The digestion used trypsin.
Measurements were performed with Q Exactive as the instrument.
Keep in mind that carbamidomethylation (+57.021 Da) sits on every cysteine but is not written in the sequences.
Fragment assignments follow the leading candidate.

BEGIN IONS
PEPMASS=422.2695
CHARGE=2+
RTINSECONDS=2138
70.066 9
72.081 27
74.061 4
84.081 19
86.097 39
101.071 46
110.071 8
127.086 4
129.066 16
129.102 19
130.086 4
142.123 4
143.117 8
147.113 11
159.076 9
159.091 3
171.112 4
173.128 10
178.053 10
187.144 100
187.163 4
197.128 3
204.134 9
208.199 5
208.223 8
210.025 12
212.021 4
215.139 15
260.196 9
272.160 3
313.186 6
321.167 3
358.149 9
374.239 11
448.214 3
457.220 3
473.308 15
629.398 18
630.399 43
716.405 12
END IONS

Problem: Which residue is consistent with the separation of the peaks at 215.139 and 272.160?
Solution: Between the peaks lies a gap of 57.021, matching glycine (G), for which the residue mass is 57.021.

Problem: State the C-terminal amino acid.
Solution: Residue: lysine (K).

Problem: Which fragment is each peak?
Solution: 147.113 is y(1) +K; 204.134 is y(2) +G; 374.239 is y(4) +GL; 473.308 is y(5) +V; 629.398 is y(7) +GV; 215.139 is b(2) +TI; 272.160 is b(3) +G; 129.102 is y(1)-H2O; 130.086 is y(1)-NH3; 197.128 is b(2)-H2O; 74.061 is a(1); 187.144 is a(2); 143.117 is int. IG-CO; 171.112 is int. IG; 313.186 is int. GVVG; 72.081 is immonium V; 84.081 is immonium K-NH3; 86.097 is immonium L/I

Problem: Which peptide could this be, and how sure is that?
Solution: TIGVVGLGK - near certain

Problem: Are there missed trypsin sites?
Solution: Missed cleavages: none.

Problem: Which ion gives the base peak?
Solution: The ion at m/z 187.144 is a(2), corresponding to the first 2 residues (TI), charge 1+, minus CO.